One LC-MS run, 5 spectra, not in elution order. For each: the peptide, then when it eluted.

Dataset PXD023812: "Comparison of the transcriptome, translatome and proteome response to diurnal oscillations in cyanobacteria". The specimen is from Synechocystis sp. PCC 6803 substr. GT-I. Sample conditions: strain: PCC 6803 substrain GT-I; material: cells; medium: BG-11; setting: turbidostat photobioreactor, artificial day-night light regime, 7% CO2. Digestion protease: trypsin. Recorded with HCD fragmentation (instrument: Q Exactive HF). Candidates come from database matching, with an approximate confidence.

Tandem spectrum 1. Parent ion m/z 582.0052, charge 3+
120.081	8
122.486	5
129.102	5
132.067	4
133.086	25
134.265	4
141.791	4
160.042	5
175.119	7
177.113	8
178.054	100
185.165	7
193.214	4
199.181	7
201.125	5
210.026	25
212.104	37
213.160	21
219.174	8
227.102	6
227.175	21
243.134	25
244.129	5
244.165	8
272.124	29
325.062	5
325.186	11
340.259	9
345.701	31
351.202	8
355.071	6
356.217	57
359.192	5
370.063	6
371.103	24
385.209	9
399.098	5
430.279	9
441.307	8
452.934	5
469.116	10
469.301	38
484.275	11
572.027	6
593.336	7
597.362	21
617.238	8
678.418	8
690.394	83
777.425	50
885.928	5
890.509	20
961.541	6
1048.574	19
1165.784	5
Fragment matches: 175.119 -> y1 +R, 430.279 -> y4 +AAI, 593.336 -> y5 +Y, 690.394 -> y6 +P, 345.701 -> y6(2+), 777.425 -> y7 +S, 890.509 -> y8 +I, 961.541 -> y9 +A, 1048.574 -> y10 +S, 272.124 -> b3 +N[+0.9840]GV, 385.209 -> b4 +I, 484.275 -> b5 +V, 597.362 -> b6 +L, 678.418 -> b7-H2O, 244.129 -> a3, 359.192 -> internal SAIS
Likeliest peptide: N[+0.9840]GVIVLVSAISPYAAIR (very likely)
RT: 74.7 min

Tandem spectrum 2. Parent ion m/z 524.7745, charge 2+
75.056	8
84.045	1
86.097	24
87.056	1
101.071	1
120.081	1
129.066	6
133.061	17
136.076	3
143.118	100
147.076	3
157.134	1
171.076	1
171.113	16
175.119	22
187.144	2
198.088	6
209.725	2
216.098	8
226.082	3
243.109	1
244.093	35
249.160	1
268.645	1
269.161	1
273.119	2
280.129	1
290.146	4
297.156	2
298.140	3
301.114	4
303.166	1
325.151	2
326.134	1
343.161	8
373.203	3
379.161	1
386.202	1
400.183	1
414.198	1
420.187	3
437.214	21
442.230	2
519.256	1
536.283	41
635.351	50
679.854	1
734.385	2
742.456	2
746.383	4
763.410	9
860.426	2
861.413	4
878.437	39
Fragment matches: 175.119 -> y1 +R, 290.146 -> y2 +D, 437.214 -> y3 +F, 536.283 -> y4 +V, 268.645 -> y4(2+), 635.351 -> y5 +V, 763.410 -> y6 +Q, 878.437 -> y7 +N[+0.9840], 171.113 -> b2 +GI, 414.198 -> b4 +N[+0.9840]Q, 273.119 -> y2-NH3, 420.187 -> y3-NH3, 519.256 -> y4-NH3, 746.383 -> y6-NH3, 373.203 -> y6-H2O(2+), 860.426 -> y7-H2O, 861.413 -> y7-NH3, 143.118 -> a2, 386.202 -> a4, 216.098 -> internal N[+0.9840]Q-CO, 244.093 -> internal N[+0.9840]Q, 343.161 -> internal N[+0.9840]QV, 442.230 -> internal N[+0.9840]QVV, 84.045 -> immonium Q-NH3, 86.097 -> immonium L/I, 101.071 -> immonium Q, 120.081 -> immonium F
Likeliest peptide: GIN[+0.9840]QVVFDR (near certain)
RT: 37.3 min

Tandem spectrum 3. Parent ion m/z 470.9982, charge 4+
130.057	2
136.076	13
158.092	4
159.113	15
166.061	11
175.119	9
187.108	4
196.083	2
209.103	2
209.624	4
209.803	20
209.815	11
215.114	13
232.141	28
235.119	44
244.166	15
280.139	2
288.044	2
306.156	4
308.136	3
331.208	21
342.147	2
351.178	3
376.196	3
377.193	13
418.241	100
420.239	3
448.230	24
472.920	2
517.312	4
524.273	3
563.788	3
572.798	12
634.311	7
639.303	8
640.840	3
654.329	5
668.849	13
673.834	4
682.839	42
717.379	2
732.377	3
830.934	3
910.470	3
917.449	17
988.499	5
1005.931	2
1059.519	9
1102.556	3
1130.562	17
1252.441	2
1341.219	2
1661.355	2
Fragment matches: 175.119 -> y1 +R, 232.141 -> y2 +G, 331.208 -> y3 +V, 418.241 -> y4 +S, 209.624 -> y4(2+), 517.312 -> y5 +V, 668.849 -> y13(2+), 717.379 -> y14(2+) +P, 235.119 -> b2 +PH, 306.156 -> b3 +A, 377.193 -> b4 +A, 448.230 -> b5 +A, 572.798 -> b12(2+), 654.329 -> b13(2+) +Y, 682.839 -> b14(2+) +G, 732.377 -> b15(2+) +V, 158.092 -> y1-NH3, 215.114 -> y2-NH3, 524.273 -> y10-H2O(2+), 563.788 -> b12-H2O(2+), 673.834 -> b14-H2O(2+), 420.239 -> a5, 159.113 -> internal VS-CO, 187.108 -> internal VS, 209.103 -> internal HA, 280.139 -> internal HAA, 351.178 -> internal HAAA, 136.076 -> immonium Y
Likeliest peptide: PHAAAPGTIRGDYGVSVGR (near certain)
RT: 26.6 min

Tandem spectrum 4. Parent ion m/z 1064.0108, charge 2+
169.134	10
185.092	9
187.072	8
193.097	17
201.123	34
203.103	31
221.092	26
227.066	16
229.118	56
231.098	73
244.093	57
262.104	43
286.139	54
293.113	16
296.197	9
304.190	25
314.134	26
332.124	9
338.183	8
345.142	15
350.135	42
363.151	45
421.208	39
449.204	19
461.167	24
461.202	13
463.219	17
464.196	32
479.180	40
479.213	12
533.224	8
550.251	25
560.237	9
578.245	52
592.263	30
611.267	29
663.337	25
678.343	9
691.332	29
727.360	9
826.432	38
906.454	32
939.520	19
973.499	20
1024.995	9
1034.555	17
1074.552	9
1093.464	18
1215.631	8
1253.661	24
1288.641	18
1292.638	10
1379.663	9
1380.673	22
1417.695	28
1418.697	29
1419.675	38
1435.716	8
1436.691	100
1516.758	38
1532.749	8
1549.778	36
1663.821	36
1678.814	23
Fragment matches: 262.104 -> y2 +EN, 363.151 -> y3 +T, 464.196 -> y4 +T, 611.267 -> y5 +F, 906.454 -> y8 +PVV, 1034.555 -> y9 +K, 1292.638 -> y11 +EE, 1379.663 -> y12 +S, 1436.691 -> y13 +G, 1549.778 -> y14 +I, 1678.814 -> y15 +E, 229.118 -> b2 +VE, 286.139 -> b3 +G, 449.204 -> b4 +Y, 578.245 -> b5 +E, 691.332 -> b6 +I, 1093.464 -> b10, 1417.695 -> b13 +KPV, 1516.758 -> b14 +V, 1663.821 -> b15 +F, 244.093 -> y2-H2O, 345.142 -> y3-H2O, 1419.675 -> y13-NH3, 1532.749 -> y14-NH3, 560.237 -> b5-H2O, 201.123 -> a2, 421.208 -> a4, 550.251 -> a5, 663.337 -> a6, 185.092 -> internal TT-H2O, 187.072 -> internal EG, 193.097 -> internal GY-CO, 203.103 -> internal TT, 221.092 -> internal GY, 231.098 -> internal TE, 293.113 -> internal YE, 296.197 -> internal PVV, 332.124 -> internal EGY-H2O, 350.135 -> internal EGY, 463.219 -> internal GYEI, 479.180 -> internal EGYE, 479.213 -> internal FTTE, 1418.697 -> b13 M+1
Likeliest peptide: VEGYEIGSEEKPVVFTTEN (near certain)
RT: 45.1 min

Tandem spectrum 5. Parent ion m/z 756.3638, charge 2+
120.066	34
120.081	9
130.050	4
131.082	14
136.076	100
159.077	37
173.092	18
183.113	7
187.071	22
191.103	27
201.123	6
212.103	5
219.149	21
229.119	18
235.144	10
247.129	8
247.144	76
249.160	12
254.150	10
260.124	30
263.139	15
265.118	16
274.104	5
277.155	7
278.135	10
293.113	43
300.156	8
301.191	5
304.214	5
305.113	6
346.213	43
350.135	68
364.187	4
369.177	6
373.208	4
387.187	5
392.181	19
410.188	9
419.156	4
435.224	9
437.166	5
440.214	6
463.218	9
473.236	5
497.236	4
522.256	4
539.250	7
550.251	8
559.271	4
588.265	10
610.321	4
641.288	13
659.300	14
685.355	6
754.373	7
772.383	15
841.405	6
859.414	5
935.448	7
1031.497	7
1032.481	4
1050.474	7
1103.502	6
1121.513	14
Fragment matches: 120.066 -> y1 +T, 191.103 -> y2 +A, 278.135 -> y3 +S, 187.071 -> b2 +GE, 350.135 -> b3 +Y, 463.218 -> b4 +L, 550.251 -> b5 +S, 935.448 -> b9, 1050.474 -> b10 +D, 1121.513 -> b11 +A, 173.092 -> y2-H2O, 260.124 -> y3-H2O, 373.208 -> y4-H2O, 559.271 -> y6-H2O, 1031.497 -> y11-H2O, 1103.502 -> b11-H2O, 159.077 -> a2, 435.224 -> a4, 522.256 -> a5, 183.113 -> internal LS-H2O, 201.123 -> internal LS, 229.119 -> internal LD, 249.160 -> internal YL-CO, 265.118 -> internal EY-CO, 277.155 -> internal YL, 293.113 -> internal EY, 300.156 -> internal LDA, 364.187 -> internal YLS, 387.187 -> internal DALS, 136.076 -> immonium Y
Likeliest peptide: GEYLSGSQLDALSAT (near certain)
RT: 52.0 min